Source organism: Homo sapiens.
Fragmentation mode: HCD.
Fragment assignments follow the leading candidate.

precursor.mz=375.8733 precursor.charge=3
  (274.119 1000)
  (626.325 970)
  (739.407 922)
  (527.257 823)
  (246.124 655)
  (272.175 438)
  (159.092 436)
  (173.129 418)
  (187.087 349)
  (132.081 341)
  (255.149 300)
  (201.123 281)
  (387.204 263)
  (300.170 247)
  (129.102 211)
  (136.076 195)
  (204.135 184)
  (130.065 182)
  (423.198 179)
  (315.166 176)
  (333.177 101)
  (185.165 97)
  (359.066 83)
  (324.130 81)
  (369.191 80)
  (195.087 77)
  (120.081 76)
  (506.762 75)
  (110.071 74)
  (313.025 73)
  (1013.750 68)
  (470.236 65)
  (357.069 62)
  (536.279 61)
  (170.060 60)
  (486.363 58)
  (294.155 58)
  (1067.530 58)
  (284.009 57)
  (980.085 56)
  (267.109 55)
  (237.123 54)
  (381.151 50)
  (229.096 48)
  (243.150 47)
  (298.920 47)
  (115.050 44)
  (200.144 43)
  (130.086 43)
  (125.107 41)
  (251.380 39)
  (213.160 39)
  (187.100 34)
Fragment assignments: y2 +GK at 204.14; y3 +E at 333.18; y4 +H at 470.24; y5 +G at 527.26; y6 +V at 626.33; y7 +L at 739.41; y9(2+) +SW at 506.76; b2 +IS at 201.12; b3 +W at 387.20; y1-H2O at 129.10; y1-NH3 at 130.09; y3-H2O at 315.17; b3-H2O at 369.19; a2 at 173.13; int(LV-CO) at 185.17; int(GH) at 195.09; int(LV) at 213.16; int(SW-CO) at 246.12; int(HE) at 267.11; int(WL-CO) at 272.18; int(SW) at 274.12; int(VGH) at 294.16; int(WL) at 300.17; int(GHE) at 324.13; int(GHEG) at 381.15; int(VGHE) at 423.20; Imm-H at 110.07; Imm-W at 159.09
Call: ISWLVGHEGK
Confidence: confident
Close rivals: none close
PTMs: none
Formula: C52H80N14O14
Monoisotopic mass: 1124.5978 Da
Precursor mass error: +0.2 ppm
Explained intensity: 77%
Bonds covered: 8 of 9
Protein's organism: Homo sapiens